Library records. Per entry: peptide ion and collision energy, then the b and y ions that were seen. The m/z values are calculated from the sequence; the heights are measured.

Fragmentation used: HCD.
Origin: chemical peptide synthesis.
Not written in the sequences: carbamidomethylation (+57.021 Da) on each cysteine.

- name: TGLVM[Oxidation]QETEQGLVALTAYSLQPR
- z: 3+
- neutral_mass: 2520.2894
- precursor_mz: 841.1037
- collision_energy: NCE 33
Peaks
763.410,100.00 "y6"
935.495,95.56 "y8"
834.447,73.93 "y7"
272.172,61.62 "y2"
1190.536,60.50 "b11"
1119.616,51.66 "y10"
600.346,47.56 "y5"
1048.579,41.28 "y9"
400.230,27.73 "y3"
513.314,26.10 "y4"
1303.620,24.43 "b12"
175.119,23.43 "y1"
371.229,13.50 "b4"
1218.684,13.40 "y11"
775.365,13.18 "b7"
1005.456,12.73 "b9"
1133.514,10.25 "b10"
518.264,10.16 "b5"
876.413,9.88 "b8"
272.160,9.77 "b3"
938.494,6.03 "y17++"
646.323,5.47 "b6"
159.076,3.58 "b2"
END

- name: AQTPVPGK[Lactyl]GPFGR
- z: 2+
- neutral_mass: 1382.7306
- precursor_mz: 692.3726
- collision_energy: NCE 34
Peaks
887.473,100.00 "y8"
1083.595,62.11 "y10"
444.240,39.65 "y8++"
200.103,29.25 "b2"
1184.642,15.50 "y11"
301.151,12.11 "b3"
533.283,9.80 "y5"
790.421,7.59 "y7"
986.542,6.77 "y9"
175.119,6.18 "y1"
733.399,2.63 "y6"
592.825,2.45 "y11++"
493.775,2.35 "y9++"
497.272,2.02 "b5"
476.262,2.00 "y4"
232.140,1.74 "y2"
542.301,1.34 "y10++"
426.235,0.88 "b8++"
367.203,0.83 "y6++"
398.203,0.81 "b4"
END

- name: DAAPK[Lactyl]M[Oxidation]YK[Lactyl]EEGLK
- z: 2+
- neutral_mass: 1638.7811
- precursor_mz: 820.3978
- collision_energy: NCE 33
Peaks
691.847,100.00 "y10++"
187.071,72.22 "b2"
938.483,27.86 "y7"
1382.687,26.56 "y10"
147.113,25.81 "y1"
1085.518,24.32 "y8"
317.218,14.22 "y3"
775.420,13.20 "y6"
258.108,11.21 "b3"
446.261,10.39 "y4"
643.321,9.63 "y9++"
727.366,9.56 "y11++"
1285.634,9.38 "y9"
575.304,7.99 "y5"
355.161,3.62 "b4"
END

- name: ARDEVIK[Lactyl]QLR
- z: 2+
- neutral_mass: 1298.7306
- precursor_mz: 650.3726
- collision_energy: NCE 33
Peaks
175.119,100.00 "y1"
1072.600,59.72 "y8"
828.530,32.89 "y6"
729.462,31.74 "y5"
684.367,24.60 "b6"
957.573,24.16 "y7"
884.484,23.63 "b7"
1012.542,22.52 "b8"
616.378,21.08 "y4"
343.172,18.87 "b3"
472.215,15.03 "b4"
288.203,10.89 "y2"
1125.626,9.97 "b9"
228.146,7.28 "b2"
416.262,5.73 "y3"
614.854,5.57 "y9++"
END

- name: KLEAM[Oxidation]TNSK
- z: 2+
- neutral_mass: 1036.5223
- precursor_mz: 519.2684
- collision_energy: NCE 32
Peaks
796.351,100.00 "y7"
909.435,73.72 "y8"
147.113,40.30 "y1"
667.308,37.03 "y6"
371.229,31.38 "b3"
242.186,25.71 "b2"
234.145,25.19 "y2"
891.424,15.21 "b8"
449.235,8.98 "y4"
455.221,8.90 "y8++"
596.271,8.43 "y5"
348.188,6.28 "y3"
225.121,2.49 "y4++"
334.158,1.88 "y6++"
589.301,1.30 "b5"
END

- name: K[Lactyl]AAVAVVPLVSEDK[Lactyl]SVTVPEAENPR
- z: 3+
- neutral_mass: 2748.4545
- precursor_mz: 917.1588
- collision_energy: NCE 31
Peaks
812.390,100.00 "y7"
343.198,26.39 "b3"
612.372,24.67 "b6"
1012.506,22.33 "y9"
272.172,20.32 "y2"
911.458,16.94 "y8"
711.440,16.37 "b7"
175.119,14.37 "y1"
513.303,11.26 "b5"
442.266,10.68 "b4"
386.215,10.24 "y3"
586.294,10.12 "y5"
1111.574,9.86 "y10"
1198.606,9.19 "y11"
406.698,5.18 "y7++"
461.292,5.00 "b9++"
1020.645,3.83 "b10"
358.172,3.16 "y6++"
715.337,2.79 "y6"
404.750,2.62 "b8++"
1398.722,2.43 "y12"
1351.747,2.10 "b13"
515.257,2.08 "y4"
921.577,1.76 "b9"
819.951,1.41 "b15++"
1020.018,1.18 "y18++"
257.155,1.17 "b5++"
1107.677,1.00 "b11"
1642.792,0.76 "y14"
1513.749,0.61 "y13"
914.950,0.53 "y16++"
1551.863,0.37 "b14"
510.826,0.29 "b10++"
757.378,0.28 "y13++"
699.865,0.24 "y12++"
1729.824,0.18 "y15"
969.543,0.15 "b18++"
END

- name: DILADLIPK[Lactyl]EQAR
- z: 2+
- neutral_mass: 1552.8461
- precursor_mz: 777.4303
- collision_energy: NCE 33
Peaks
229.118,100.00 "b2"
800.426,72.22 "y6"
175.119,54.98 "y1"
342.202,49.27 "b3"
528.266,20.67 "b5"
413.239,16.10 "b4"
374.215,8.75 "y3"
641.350,7.15 "b6"
END

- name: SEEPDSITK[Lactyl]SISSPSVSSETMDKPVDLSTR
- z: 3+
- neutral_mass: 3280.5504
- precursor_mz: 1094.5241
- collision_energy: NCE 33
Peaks
787.431,100.00 "y7"
924.954,74.85 "y17++"
1011.986,62.84 "y19++"
1112.044,60.74 "y21++"
1262.626,59.67 "y23++"
1262.641,59.67 "y11"
476.283,55.32 "y4"
915.526,52.10 "y8"
217.082,43.48 "b2"
968.470,37.60 "y18++"
1565.748,35.30 "y14"
1030.553,25.42 "y9"
783.377,24.69 "y14++"
346.124,23.17 "b3"
1848.901,21.98 "y17"
1068.528,21.23 "y20++"
1212.102,20.87 "y22++"
175.119,20.07 "y1"
1478.716,15.80 "y13"
1161.593,15.78 "y10"
591.310,11.55 "y5"
363.199,11.24 "y3"
758.320,10.57 "b7"
1391.683,10.21 "y12"
696.345,9.36 "y12++"
1468.724,8.91 "y27++"
832.912,7.57 "y15++"
645.236,6.37 "b6"
1362.684,5.85 "y25++"
1319.168,5.81 "y24++"
631.824,5.62 "y11++"
690.378,5.57 "y6"
1751.848,5.33 "y16"
458.267,4.93 "y8++"
1059.484,4.87 "b9"
739.861,4.86 "y13++"
276.167,4.57 "y2"
394.219,3.56 "y7++"
END

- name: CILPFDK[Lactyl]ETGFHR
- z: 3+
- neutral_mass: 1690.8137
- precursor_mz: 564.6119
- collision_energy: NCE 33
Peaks
175.119,100.00 "y1"
617.315,99.12 "y5"
653.315,82.13 "y10++"
746.358,75.73 "y6"
516.268,55.27 "y4"
1061.501,52.44 "y8"
312.178,46.26 "y2"
946.474,33.33 "y7"
1208.569,31.37 "y9"
459.246,21.67 "y3"
588.784,21.55 "b9++"
531.254,16.64 "y8++"
604.788,15.50 "y9++"
709.857,11.06 "y11++"
309.161,9.92 "y5++"
274.122,9.74 "b2"
473.741,9.12 "y7++"
END

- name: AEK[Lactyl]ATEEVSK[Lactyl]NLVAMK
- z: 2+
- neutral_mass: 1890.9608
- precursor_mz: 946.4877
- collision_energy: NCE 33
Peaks
401.203,100.00 "b3"
147.113,68.51 "y1"
349.190,44.36 "y3"
1319.688,40.26 "y11"
962.534,36.25 "y8"
1190.645,34.57 "y10"
1491.772,32.52 "y13"
1420.735,32.13 "y12"
1061.602,28.81 "y9"
875.502,27.71 "y7"
448.259,27.42 "y4"
201.087,25.85 "b2"
675.386,22.55 "y6"
278.153,19.81 "y2"
472.240,13.82 "b4"
END